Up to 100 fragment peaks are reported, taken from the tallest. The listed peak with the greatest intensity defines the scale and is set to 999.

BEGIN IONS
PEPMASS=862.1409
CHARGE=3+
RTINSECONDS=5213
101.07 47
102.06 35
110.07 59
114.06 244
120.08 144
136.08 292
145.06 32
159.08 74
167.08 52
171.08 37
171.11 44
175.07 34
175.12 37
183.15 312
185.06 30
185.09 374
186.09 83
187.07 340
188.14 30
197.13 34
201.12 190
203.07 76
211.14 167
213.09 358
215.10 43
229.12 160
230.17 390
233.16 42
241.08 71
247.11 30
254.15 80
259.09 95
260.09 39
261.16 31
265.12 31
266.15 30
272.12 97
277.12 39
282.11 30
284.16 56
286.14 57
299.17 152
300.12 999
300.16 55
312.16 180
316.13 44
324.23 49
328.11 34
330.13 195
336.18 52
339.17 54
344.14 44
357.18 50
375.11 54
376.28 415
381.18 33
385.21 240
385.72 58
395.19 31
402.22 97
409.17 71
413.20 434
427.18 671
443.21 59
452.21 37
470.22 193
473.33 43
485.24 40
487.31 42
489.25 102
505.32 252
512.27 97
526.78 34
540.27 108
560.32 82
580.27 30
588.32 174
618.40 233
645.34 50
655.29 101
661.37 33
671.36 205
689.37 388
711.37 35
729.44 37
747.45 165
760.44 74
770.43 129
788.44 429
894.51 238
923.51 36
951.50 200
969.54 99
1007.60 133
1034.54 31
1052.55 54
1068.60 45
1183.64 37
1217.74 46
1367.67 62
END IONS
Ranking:
* (tmt)-GDSVTVYTSGGNPILFELEK(tmt)	99%
PTMs: a TMT 6/10/11-plex tag on the N-terminus and a TMT 6/10/11-plex tag on K20; Theoretical neutral mass: 2583.3838 Da; Error: +6.6 ppm; Share of listed intensity explained: 37%; Cleavages seen: 14 of 19; Source protein: Eukaryotic translation initiation factor 2D (Eif2d, Q61211); Residues: 58-77; Protein's organism: Mus musculus; Measured neutral mass: 2583.401 Da; Order not shown by the fragments: G1-D2, S9-N12, P13-I14
Peak identities:
b6: 788.44
y1: 376.28
whole tag: 230.17
b5: 689.37
immonium Y: 136.08
y2: 505.32
y5: 894.51
y3: 618.40
b5-H2O: 671.36
b7: 951.50
b4: 588.32
y4: 747.45
immonium F: 120.08
y6: 1007.60
b6-H2O: 770.43
b3: 489.25
b2: 402.22
a4: 560.32
a6: 760.44
int(YTSG): 409.17
b12: 1367.67
b8: 1052.55
int(PIL): 324.23
y8: 1217.74
int(SGGN): 316.13
y2-H2O: 487.31
y4-H2O: 729.44
a7: 923.51
immonium E: 102.06
a5: 661.37
b8-H2O: 1034.54

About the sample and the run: Origin (species): Mus musculus. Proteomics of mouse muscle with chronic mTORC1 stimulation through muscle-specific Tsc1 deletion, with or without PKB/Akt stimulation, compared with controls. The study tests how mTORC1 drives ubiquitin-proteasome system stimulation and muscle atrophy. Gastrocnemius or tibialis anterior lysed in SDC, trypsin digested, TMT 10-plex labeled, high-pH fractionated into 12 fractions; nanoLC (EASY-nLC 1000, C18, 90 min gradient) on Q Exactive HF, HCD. Recorded for this sample: material: skeletal muscle. Cleaved with trypsin. Mass spectrometer: Q Exactive HF.